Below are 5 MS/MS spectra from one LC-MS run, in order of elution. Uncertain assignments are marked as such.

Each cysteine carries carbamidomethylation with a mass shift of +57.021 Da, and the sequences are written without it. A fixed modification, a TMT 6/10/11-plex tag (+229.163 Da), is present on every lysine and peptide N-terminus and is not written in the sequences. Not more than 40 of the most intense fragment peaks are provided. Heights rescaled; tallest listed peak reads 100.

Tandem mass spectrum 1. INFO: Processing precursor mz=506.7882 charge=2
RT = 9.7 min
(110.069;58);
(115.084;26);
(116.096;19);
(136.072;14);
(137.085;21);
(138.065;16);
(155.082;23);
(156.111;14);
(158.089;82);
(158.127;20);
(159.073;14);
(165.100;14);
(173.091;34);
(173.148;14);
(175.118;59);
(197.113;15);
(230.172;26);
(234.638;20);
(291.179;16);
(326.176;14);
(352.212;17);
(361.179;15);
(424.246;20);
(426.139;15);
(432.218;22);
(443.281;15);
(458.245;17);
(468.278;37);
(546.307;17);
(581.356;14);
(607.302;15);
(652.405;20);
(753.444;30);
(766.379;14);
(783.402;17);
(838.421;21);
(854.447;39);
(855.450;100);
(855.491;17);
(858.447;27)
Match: THLAEGR (less likely)
Ions assigned: y(1)+ (175.118) | y(3)+ (361.179) | y(4)+ (432.218) | b(2)+ (468.278) | b(3)+ (581.356) | b(4)+ (652.405) | y(1)-NH3+ (158.089) | imm(H) (110.069) | cleaved tag (230.172)

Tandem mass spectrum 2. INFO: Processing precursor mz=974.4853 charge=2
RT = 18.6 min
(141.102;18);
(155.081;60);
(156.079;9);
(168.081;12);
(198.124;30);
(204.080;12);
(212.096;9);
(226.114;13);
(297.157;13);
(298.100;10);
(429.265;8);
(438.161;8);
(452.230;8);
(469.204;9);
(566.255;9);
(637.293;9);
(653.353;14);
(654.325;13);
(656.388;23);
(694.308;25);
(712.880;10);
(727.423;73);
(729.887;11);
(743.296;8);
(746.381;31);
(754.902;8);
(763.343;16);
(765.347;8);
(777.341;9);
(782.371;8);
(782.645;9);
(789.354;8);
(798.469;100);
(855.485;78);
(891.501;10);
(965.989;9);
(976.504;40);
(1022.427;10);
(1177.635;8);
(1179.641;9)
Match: unidentified

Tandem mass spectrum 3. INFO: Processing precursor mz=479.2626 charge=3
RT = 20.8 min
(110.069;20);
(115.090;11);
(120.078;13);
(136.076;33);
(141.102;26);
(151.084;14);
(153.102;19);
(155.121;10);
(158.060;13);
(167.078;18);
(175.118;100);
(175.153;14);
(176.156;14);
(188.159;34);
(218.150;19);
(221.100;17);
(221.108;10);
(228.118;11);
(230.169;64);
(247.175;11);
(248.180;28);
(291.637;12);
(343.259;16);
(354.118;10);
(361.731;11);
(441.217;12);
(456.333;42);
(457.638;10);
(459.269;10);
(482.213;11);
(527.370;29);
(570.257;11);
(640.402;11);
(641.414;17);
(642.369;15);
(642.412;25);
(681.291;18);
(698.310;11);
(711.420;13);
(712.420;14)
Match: LLANPQEHER (almost certain)
From protein: Coenzyme Q-binding protein COQ10 START domain-containing protein (HaLaN_02151, A0A699YBC4)
Ions assigned: y(1)+ (175.118) | y(3)+ (441.217) | y(3)++ (221.108) | y(4)+ (570.257) | y(5)+ (698.310) | b(2)+ (456.333) | b(3)+ (527.370) | b(4)+ (641.414) | y(5)-NH3+ (681.291) | y(8)-NH3++ (482.213) | imm(H) (110.069) | cleaved tag (230.169)

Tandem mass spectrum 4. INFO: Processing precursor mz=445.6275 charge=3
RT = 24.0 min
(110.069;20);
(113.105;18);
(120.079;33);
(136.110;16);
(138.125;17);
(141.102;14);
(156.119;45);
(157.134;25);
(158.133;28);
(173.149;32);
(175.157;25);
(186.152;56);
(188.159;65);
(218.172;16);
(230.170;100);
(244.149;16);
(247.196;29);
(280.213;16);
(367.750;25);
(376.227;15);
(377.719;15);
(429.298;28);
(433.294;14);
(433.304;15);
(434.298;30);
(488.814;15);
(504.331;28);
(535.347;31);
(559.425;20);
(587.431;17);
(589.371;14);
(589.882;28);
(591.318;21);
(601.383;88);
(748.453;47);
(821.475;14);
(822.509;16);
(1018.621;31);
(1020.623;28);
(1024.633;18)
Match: no peptide assigned

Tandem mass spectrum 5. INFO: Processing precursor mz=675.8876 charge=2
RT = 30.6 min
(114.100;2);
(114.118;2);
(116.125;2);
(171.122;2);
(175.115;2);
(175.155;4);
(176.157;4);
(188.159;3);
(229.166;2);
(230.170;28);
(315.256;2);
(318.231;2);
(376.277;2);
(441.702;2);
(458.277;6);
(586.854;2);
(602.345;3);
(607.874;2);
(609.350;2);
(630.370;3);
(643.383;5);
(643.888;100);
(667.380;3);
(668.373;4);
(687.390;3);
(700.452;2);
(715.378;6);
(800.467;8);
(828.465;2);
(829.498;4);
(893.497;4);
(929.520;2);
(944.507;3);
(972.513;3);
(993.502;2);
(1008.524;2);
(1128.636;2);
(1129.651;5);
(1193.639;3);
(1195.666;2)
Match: LDEQLM(+15.99)K (more likely than not)
Ions assigned: y(1)+ (376.277) | y(5)+ (893.497) | y(6)+ (1008.524) | b(2)+ (458.277) | b(4)+ (715.378) | b(5)+ (828.465) | y(4)-CH4SO+ (700.452) | y(5)-CH4SO+ (829.498) | a(1)+ (315.256) | a(4)+ (687.390) | a(5)+ (800.467) | precursor-CH4SO++ (643.888) | precursor-NH3++ (667.380) | cleaved tag (230.170)

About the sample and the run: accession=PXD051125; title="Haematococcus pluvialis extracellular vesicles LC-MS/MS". The study profiles the proteins of extracellular vesicles isolated from the culture medium of the microalga Haematococcus pluvialis at three growth stages (green vegetative motile, green nonmotile, red nonmotile cyst), grown under high light and sodium acetate stress. Two biological replicates per stage were TMT-labelled, pooled, and fractionated by HPLC before LC-MS/MS. Conditions of this sample: organism: Haematococcus pluvialis; material: extracellular vesicles from culture medium; treatment: high light (350 µmol/m2/s) and sodium acetate (45 mM) stress; extract: exosome protein extraction kit, tryptic peptides; method: TMT labelling, HPLC fractionation, LC-MS/MS. Protein cleavage by trypsin.